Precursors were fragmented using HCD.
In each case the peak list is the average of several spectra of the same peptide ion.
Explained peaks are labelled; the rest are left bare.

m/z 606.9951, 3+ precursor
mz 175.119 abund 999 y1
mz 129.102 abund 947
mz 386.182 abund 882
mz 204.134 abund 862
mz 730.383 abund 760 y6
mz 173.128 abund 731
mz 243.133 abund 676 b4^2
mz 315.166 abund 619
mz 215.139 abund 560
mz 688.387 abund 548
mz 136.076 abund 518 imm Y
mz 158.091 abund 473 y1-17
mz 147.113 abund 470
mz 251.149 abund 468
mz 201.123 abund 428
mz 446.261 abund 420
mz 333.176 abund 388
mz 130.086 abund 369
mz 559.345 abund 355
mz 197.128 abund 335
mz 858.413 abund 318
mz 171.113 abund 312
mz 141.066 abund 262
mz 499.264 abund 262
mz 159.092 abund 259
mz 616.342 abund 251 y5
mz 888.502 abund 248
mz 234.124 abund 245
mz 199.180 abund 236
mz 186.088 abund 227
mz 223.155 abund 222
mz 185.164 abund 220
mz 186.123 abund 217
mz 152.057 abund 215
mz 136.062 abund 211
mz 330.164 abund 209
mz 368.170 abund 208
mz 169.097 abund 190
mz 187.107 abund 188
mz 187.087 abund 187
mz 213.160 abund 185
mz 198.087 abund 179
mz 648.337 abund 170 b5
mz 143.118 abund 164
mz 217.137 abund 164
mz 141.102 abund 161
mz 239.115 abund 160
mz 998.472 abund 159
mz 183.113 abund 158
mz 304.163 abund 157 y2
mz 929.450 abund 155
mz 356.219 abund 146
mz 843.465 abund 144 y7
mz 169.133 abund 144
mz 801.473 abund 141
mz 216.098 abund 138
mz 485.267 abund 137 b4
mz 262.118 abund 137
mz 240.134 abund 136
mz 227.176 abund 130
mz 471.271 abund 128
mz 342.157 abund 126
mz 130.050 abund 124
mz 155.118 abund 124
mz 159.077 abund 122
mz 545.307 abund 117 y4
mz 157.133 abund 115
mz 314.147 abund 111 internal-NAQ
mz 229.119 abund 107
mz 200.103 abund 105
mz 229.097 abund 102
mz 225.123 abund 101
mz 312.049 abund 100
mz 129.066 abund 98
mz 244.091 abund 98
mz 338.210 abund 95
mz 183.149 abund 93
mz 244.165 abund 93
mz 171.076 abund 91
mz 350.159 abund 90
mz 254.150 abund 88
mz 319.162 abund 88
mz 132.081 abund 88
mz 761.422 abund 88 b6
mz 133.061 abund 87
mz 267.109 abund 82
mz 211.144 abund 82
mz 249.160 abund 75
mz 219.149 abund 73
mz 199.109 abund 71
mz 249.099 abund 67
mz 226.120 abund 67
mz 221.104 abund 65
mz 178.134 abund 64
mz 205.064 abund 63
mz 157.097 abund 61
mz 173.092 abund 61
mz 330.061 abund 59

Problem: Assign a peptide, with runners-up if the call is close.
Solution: KINEYINTLNAQLER
Match confidence: 0.99
Not ruled out: none found

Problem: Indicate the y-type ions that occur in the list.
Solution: y1, y2, y4, y5, y6 and y7.

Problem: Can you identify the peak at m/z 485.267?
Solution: mz=485.267; ion=b4; description=the first 4 residues (KINE), charge 1+

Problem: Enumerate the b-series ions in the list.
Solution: b4, b5 and b6.